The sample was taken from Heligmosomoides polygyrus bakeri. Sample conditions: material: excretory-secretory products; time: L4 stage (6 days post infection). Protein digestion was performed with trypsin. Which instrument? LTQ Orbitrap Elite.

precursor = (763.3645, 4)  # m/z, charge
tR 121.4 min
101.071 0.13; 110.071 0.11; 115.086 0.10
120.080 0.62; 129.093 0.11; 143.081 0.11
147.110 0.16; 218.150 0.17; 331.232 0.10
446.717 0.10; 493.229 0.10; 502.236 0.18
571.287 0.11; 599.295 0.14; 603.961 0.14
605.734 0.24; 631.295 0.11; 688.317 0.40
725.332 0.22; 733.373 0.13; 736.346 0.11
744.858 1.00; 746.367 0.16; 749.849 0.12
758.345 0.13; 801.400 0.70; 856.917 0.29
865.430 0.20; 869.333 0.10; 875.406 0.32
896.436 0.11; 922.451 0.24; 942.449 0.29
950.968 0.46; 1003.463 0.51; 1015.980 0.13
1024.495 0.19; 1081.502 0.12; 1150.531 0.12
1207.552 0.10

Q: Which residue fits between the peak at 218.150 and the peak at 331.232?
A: The observed gap, 113.082, agrees with the residue mass of leucine or isoleucine (L/I), 113.084.

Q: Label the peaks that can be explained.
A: {"218.150": "y2 +AK", "331.232": "y3 +I", "733.373": "y7", "896.436": "y8 +Y", "631.295": "y11 2+ +NNH", "688.317": "y12 2+ +N", "744.858": "y13 2+ +L", "801.400": "y14 2+ +L", "865.430": "y15 2+ +Q", "922.451": "y16 2+ +N", "950.968": "y17 2+ +G", "1024.495": "y18 2+ +F", "143.081": "b2 +AA", "599.295": "b6", "746.367": "b7 +F", "875.406": "b8 +E", "1003.463": "b9 +Q", "502.236": "b9 2+", "1150.531": "b10 +F", "1207.552": "b11 +G", "725.332": "b13 2+ +NQ", "736.346": "y13-NH3 2+", "856.917": "y15-NH3 2+", "942.449": "y17-NH3 2+", "1015.980": "y18-NH3 2+", "493.229": "b9-H2O 2+", "115.086": "a2", "101.071": "immonium Q", "110.071": "immonium H", "120.080": "immonium F"}

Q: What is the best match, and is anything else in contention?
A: AATFHAFEQFGNQLLNNNHYASEDIAK - 0.99

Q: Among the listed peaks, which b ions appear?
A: b2, b6, b7, b8, b9, b10, b11 and b13.

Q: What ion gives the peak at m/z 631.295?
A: It is y11 2+ at m/z 631.295: the last 11 residues (NNHYASEDIAK), charge 2+.

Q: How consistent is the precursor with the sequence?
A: Referenced to the computed m/z of 763.3652, the error is -1.0 ppm.